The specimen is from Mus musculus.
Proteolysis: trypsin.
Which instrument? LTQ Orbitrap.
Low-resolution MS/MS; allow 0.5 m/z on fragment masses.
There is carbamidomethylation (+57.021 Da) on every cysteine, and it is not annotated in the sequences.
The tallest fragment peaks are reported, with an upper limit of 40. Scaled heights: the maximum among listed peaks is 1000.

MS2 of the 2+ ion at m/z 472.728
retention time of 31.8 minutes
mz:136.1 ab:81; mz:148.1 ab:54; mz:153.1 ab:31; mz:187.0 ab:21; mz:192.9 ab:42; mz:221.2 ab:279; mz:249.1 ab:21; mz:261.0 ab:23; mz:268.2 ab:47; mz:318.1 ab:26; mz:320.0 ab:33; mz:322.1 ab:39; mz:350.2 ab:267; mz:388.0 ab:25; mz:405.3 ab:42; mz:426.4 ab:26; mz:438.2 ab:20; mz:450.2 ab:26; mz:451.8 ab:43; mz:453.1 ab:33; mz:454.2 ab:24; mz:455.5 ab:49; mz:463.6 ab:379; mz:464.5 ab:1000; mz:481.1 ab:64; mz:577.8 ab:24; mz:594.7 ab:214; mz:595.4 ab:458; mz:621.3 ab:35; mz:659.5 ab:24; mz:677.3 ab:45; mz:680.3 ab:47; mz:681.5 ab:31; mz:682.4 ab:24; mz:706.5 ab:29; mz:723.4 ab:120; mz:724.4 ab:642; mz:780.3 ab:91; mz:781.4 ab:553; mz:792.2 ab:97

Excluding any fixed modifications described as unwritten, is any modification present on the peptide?
Yes, the peptide bears a heavy SILAC label on K8.

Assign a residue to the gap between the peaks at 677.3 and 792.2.
Gap of 114.9 observed, consistent with residue mass 115.0 for aspartate (D).

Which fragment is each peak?
y1 +K[Label:13C(6)] = 153.1; y2 +D = 268.2; y5 +MPV = 595.4; y6 +E = 724.4; y7 +G = 781.4; b2 +YG = 221.2; b3 +E = 350.2; b4 +M = 481.1; b6 +PV = 677.3; b7 +D = 792.2; y6-H2O = 706.5; a3 = 322.1; precursor-H2O++ = 463.6

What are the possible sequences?
YGEMPVDK[Label:13C(6)] (secure)

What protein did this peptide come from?
Scaffold protein ILK (Ilk, O55222), residues 132 to 139.

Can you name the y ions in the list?
y1, y2, y5, y6 and y7.

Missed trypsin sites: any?
The peptide contains none.

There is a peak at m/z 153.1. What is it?
The m/z 153.1 peak is y1, meaning the last residue (K), charge 1+.